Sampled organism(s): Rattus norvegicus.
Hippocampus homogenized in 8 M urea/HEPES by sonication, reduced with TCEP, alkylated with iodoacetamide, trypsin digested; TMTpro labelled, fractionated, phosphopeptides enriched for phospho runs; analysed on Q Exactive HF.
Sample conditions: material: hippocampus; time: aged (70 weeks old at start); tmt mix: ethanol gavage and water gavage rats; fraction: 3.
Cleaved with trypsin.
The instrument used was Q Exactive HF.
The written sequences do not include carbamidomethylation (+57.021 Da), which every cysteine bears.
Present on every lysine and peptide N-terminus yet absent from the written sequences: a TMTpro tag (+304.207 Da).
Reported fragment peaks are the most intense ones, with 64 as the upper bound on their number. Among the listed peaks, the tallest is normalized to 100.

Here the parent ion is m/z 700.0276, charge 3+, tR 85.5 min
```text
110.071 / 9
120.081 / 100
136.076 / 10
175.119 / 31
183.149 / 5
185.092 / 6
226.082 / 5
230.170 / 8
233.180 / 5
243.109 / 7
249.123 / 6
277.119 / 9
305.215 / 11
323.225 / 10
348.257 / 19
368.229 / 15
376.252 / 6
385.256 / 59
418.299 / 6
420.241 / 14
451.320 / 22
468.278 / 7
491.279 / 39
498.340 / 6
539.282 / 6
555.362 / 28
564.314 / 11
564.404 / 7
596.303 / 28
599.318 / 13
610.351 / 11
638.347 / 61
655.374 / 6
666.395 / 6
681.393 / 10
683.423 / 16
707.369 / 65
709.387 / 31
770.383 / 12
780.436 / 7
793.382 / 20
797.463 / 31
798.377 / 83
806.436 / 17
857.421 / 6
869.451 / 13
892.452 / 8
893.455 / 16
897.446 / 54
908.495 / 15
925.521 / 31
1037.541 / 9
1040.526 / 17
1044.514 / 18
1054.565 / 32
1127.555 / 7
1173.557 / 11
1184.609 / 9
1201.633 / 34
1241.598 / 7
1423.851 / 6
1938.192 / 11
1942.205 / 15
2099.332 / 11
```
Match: DAFCVFEQNQGLPLR
Probability: 99%
Other possibilities: -
Elemental formula: C87[13C]7H145N23[15N]2O27S
Calculated monoisotopic mass: 2097.0638 Da
Share of listed intensity explained: 64%
Bond coverage: 13 of 14
Observed mass: 2097.061 Da
Order not fixed by the main ion series: P13-L14
Peak labels: y1 175.12, y3 385.26, y4 498.34, y5 555.36, y6 683.42, y7 797.46, y8 925.52, y9 1054.57, y10 1201.63, b1 420.24, b2 491.28, b3 638.35, b4 798.38, b5 897.45, b6 1044.51, b7 1173.56, y3-NH3 368.23, y6-NH3 666.40, y7-NH3 780.44, y8-NH3 908.50, y9-NH3 1037.54, y10-NH3 1184.61, a3 610.35, a4 770.38, a5 869.45, int QN 243.11, int FE-CO 249.12, int FE 277.12, F immonium 120.08, whole tag 305.22